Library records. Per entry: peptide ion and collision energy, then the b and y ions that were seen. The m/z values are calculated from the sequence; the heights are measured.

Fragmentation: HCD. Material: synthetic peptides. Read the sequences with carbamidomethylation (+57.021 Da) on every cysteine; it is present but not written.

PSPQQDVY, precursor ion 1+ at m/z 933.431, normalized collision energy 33
{182.081, 120} = y1
{185.092, 150} = b2
{281.150, 80} = y2
{410.203, 250} = b4
{524.235, 140} = y4
{538.262, 200} = b5
{653.289, 450} = b6
{749.346, 999} = y6
{752.357, 210} = b7
{836.378, 130} = y7

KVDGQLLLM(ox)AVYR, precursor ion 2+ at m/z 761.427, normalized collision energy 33
{175.119, 541} = y1
{228.171, 458} = b2
{338.182, 291} = y2
{343.198, 749} = b3
{400.219, 83} = b4
{437.251, 125} = y3
{508.288, 375} = y4
{528.278, 208} = b5
{641.362, 375} = b6
{655.323, 375} = y5
{754.446, 291} = b7
{768.407, 666} = y6
{867.530, 208} = b8
{881.491, 791} = y7
{994.575, 624} = y8
{1085.602, 83} = b10
{1122.634, 125} = y9
{1179.655, 583} = y10
{1184.671, 42} = b11
{1294.682, 999} = y11
{1393.751, 291} = y12

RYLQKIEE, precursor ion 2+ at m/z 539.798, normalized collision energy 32
{148.060, 90} = y1
{277.103, 170} = y2
{320.172, 50} = b2
{345.208, 50} = b5++
{390.187, 60} = y3
{401.750, 539} = b6++
{433.256, 240} = b3
{466.272, 529} = b7++
{518.282, 80} = y4
{561.314, 869} = b4
{646.341, 10} = y5
{689.409, 999} = b5
{802.493, 569} = b6
{931.536, 50} = b7

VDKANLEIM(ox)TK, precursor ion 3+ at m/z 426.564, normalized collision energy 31
{147.113, 669} = y1
{215.103, 100} = b2
{248.160, 460} = y2
{254.644, 60} = y4++
{264.642, 20} = b5++
{321.184, 40} = b6++
{343.198, 40} = b3
{375.707, 30} = y6++
{395.196, 629} = y3
{414.235, 170} = b4
{508.280, 999} = y4
{528.278, 390} = b5
{532.294, 330} = y9++
{589.808, 929} = y10++
{637.323, 659} = y5
{641.362, 160} = b6
{750.407, 170} = y6
{770.404, 50} = b7
{864.450, 270} = y7
{935.487, 390} = y8

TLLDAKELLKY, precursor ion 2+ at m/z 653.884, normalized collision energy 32
{182.081, 90} = y1
{215.139, 999} = b2
{310.176, 440} = y2
{328.223, 70} = b3
{397.245, 10} = y6++
{423.260, 60} = y3
{432.763, 60} = y7++
{443.250, 70} = b4
{490.277, 50} = y8++
{514.287, 50} = b5
{536.344, 50} = y4
{546.819, 280} = y9++
{563.348, 10} = b10++
{603.361, 70} = y10++
{642.382, 70} = b6
{665.387, 60} = y5
{771.425, 90} = b7
{793.482, 60} = y6
{864.519, 110} = y7
{884.509, 120} = b8
{979.546, 230} = y8
{997.593, 120} = b9
{1092.630, 300} = y9

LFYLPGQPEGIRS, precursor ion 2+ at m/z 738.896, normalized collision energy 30
{261.160, 410} = b2
{424.223, 360} = b3
{432.257, 30} = y4
{470.746, 170} = y9++
{527.288, 40} = y10++
{537.307, 20} = b4
{658.352, 160} = y6
{843.432, 60} = y8
{940.485, 999} = y9
{1053.569, 90} = y10
{1216.632, 100} = y11

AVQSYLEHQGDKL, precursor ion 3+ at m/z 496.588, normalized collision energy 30
{132.102, 333} = y1
{171.113, 803} = b2
{260.197, 255} = y2
{299.171, 137} = b3
{349.185, 118} = y6++
{375.224, 39} = y3
{413.706, 215} = y7++
{432.245, 215} = y4
{470.248, 411} = y8++
{551.780, 353} = y9++
{560.304, 196} = y5
{595.296, 999} = y10++
{659.325, 509} = y11++
{697.363, 450} = y6
{708.859, 39} = y12++
{826.405, 372} = y7
{939.489, 294} = y8
{1102.553, 215} = y9
{1189.585, 98} = y10

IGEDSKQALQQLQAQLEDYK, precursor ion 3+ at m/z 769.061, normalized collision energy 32
{147.113, 200} = y1
{171.113, 380} = b2
{300.155, 190} = b3
{310.176, 679} = y2
{415.182, 140} = b4
{425.203, 380} = y3
{471.748, 70} = b9++
{502.214, 70} = b5
{535.777, 210} = b10++
{554.246, 350} = y4
{599.807, 310} = b11++
{630.309, 110} = b6
{656.349, 150} = b12++
{667.330, 539} = y5
{758.368, 160} = b7
{795.388, 320} = y6
{829.405, 500} = b8
{866.425, 999} = y7
{942.489, 420} = b9
{946.000, 30} = y16++
{994.484, 659} = y8
{1003.513, 30} = y17++
{1070.548, 240} = b10
{1080.034, 20} = b19++
{1096.545, 170} = y19++
{1107.568, 400} = y9
{1198.606, 110} = b11
{1235.627, 140} = y10
{1311.690, 50} = b12
{1363.685, 60} = y11
{1476.769, 20} = y12
{1547.806, 20} = y13

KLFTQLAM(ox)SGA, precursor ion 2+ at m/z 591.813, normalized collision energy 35
{147.076, 919} = y2
{234.108, 759} = y3
{242.186, 170} = b2
{309.684, 90} = b5++
{366.226, 240} = b6++
{381.144, 360} = y4
{389.255, 350} = b3
{401.745, 240} = b7++
{452.181, 130} = y5
{475.262, 90} = b8++
{518.778, 20} = b9++
{565.265, 40} = y6
{618.361, 669} = b5
{693.324, 20} = y7
{731.445, 829} = b6
{802.482, 999} = b7
{949.518, 180} = b8
{1036.550, 40} = b9
{1093.571, 20} = b10

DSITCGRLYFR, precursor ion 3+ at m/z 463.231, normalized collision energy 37
{175.119, 290} = y1
{203.066, 90} = b2
{322.187, 60} = y2
{377.722, 10} = y5++
{406.232, 100} = y6++
{485.251, 100} = y3
{486.248, 280} = y7++
{536.771, 999} = y8++
{593.313, 390} = y9++
{598.335, 140} = y4
{636.830, 60} = y10++

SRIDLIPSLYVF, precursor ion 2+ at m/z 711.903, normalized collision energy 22
{166.086, 70} = y1
{265.155, 290} = y2
{428.218, 70} = y3
{441.756, 10} = b8++
{498.298, 280} = b9++
{541.302, 10} = y4
{579.830, 999} = b10++
{585.336, 40} = b5
{629.364, 589} = b11++
{698.420, 759} = b6
{725.387, 440} = y6
{795.472, 10} = b7
{838.471, 20} = y7
{882.504, 50} = b8
{995.588, 390} = b9
{1158.652, 559} = b10
{1257.720, 50} = b11